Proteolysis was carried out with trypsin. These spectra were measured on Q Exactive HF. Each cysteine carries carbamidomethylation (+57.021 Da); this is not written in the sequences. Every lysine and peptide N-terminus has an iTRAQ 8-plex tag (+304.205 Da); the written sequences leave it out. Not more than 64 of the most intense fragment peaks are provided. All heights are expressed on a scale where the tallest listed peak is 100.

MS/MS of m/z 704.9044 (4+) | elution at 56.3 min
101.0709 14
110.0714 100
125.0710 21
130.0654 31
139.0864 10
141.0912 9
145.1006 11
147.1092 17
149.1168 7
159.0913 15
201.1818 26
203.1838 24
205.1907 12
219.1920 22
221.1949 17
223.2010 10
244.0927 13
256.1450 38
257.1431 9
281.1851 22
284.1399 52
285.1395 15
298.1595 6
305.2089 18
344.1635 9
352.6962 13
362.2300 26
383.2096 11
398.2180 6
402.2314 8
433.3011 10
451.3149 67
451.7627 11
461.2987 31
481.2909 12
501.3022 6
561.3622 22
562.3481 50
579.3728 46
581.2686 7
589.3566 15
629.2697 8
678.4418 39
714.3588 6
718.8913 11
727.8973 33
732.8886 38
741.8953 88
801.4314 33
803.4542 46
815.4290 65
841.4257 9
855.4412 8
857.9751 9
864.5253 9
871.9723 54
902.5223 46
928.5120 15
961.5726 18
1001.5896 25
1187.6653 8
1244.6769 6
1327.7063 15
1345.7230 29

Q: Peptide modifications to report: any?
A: Modifications to report: none.

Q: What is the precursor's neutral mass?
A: Computed: 2815.588 Da. Method: (m/z − 1.00728) × 4.

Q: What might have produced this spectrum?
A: GVQDVVVGEGTHFLIPWVQK
Estimated confidence: 0.99
Competing matches: none found

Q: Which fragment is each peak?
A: 451.31 (y1 +K); 579.37 (y2 +Q); 678.44 (y3 +V); 864.53 (y4 +W); 961.57 (y5 +P); 481.29 (y5(2+)); 362.23 (b1 +G); 461.30 (b2 +V); 589.36 (b3 +Q); 803.45 (b5 +DV); 902.52 (b6 +V); 1001.59 (b7 +V); 1187.67 (b9 +GE); 1244.68 (b10 +G); 1345.72 (b11 +T); 741.90 (b12(2+) +H); 815.43 (b13(2+) +F); 871.97 (b14(2+) +L); 928.51 (b15(2+) +I); 562.35 (y2-NH3); 1327.71 (b11-H2O); 732.89 (b12-H2O(2+)); 433.30 (a2); 561.36 (a3); 244.09 (int QD); 256.15 (int PW-CO); 284.14 (int PW); 383.21 (int PWV); 398.22 (int HFL); 101.07 (imm(Q)); 110.07 (imm(H)); 159.09 (imm(W))

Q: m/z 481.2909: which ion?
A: That peak, m/z 481.2909, is y5(2+): the last 5 residues (PWVQK), charge 2+.

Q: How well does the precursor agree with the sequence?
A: Referenced to the computed m/z of 704.9034, the error is +1.4 ppm.

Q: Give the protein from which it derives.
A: Prohibitin (A0A8C2SF80), residues 104 to 123; number of other genes with the same peptide: 1.

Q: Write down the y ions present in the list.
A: y1, y2, y3, y4 and y5.